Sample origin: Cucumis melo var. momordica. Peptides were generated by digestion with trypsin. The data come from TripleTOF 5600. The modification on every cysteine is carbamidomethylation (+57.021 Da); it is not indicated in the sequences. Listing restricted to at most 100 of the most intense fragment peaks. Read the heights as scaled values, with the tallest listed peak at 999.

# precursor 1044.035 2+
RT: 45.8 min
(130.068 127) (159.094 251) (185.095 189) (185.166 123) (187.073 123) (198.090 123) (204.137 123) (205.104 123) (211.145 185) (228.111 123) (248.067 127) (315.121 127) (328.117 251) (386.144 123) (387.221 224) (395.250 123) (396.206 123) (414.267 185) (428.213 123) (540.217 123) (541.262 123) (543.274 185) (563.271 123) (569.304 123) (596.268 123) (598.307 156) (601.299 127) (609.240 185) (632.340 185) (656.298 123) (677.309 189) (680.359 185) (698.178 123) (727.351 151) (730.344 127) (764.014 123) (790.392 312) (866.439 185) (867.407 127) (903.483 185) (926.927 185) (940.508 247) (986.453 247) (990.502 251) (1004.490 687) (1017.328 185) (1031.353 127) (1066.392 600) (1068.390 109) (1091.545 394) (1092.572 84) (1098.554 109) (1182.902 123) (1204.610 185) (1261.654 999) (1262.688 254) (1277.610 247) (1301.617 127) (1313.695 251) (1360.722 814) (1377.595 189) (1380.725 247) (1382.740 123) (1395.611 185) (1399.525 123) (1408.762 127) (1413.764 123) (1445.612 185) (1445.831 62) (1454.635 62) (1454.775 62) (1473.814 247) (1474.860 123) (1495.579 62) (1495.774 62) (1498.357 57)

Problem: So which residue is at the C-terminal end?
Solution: R (arginine).

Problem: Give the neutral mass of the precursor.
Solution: From (m/z − 1.00728) × 2 we get 2086.055 Da.

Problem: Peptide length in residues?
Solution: The peptide is 19 residues long.

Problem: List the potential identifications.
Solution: EVAGPCIVGLTSILNEVCR
Posterior probability: 99%

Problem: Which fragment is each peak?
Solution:
563.271 y4
677.309 y5
790.392 y6
903.483 y7
990.502 y8
1091.545 y9
1261.654 y11
1360.722 y12
1473.814 y13
727.351 b7